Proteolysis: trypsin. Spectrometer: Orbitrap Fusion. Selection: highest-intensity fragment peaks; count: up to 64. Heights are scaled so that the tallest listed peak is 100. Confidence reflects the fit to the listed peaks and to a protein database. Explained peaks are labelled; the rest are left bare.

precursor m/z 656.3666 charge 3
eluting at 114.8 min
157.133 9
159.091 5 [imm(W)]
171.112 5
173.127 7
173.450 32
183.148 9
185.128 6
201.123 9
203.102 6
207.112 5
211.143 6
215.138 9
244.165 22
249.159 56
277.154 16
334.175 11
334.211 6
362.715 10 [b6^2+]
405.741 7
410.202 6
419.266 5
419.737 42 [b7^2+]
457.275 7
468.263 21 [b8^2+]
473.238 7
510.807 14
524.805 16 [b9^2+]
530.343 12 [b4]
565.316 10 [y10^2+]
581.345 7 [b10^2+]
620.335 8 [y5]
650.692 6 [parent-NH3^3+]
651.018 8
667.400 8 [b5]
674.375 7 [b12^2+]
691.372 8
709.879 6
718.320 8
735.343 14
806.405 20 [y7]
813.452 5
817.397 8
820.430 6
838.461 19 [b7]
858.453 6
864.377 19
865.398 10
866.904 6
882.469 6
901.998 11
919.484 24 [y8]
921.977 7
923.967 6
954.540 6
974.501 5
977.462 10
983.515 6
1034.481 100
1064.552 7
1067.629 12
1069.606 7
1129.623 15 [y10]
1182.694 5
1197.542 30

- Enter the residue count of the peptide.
  Number of residues: 17.

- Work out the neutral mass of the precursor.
  1966.078 Da = 3 × (m/z − 1.00728).

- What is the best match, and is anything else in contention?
  RFLLHGNPLLADWVTSK
Reliability: 99%
Apparently also in the isolation window: IYGLEFDYYK [z=2] - 277.154 b2; 334.175 b3; 473.238 y3; 864.377 y6; 977.462 y7; 1034.481 y8; 1197.542 y9